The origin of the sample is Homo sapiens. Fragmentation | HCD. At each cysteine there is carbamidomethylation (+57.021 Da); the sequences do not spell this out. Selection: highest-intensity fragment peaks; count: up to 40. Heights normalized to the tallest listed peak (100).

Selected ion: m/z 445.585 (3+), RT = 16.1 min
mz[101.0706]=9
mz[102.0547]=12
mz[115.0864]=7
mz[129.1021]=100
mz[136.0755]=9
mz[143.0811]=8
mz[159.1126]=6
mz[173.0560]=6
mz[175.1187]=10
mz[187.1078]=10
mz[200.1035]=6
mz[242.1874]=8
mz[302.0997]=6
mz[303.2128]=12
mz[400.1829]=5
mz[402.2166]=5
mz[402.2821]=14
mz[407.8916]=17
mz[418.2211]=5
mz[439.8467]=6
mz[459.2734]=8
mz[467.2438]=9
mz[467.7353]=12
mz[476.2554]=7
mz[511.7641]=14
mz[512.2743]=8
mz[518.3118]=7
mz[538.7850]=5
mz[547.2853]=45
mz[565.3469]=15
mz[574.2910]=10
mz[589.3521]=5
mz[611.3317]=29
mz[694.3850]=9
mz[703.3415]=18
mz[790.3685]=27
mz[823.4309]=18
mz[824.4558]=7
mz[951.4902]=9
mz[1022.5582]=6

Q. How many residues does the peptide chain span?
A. Peptide length = 11 residues.

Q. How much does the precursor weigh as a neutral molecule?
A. It is 1333.733 Da, since (m/z − 1.00728) × 3 gives that value.

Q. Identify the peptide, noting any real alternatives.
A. LKAAQEEYVKR
Confidence in the match: 0.99
Close rivals: nothing close

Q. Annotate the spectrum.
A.
175.1187 y1
303.2128 y2
402.2821 y3
565.3469 y4
694.3850 y5
823.4309 y6
951.4902 y7
476.2554 y7^2
511.7641 y8^2
547.2853 y9^2
611.3317 y10^2
407.8916 y10^3
242.1874 b2
467.2438 b8^2
467.7353 y7-NH3^2
115.0864 int(AA-CO)
143.0811 int(AA)
200.1035 int(AQ)
400.1829 int(AAQE)
101.0706 immonium Q
102.0547 immonium E
136.0755 immonium Y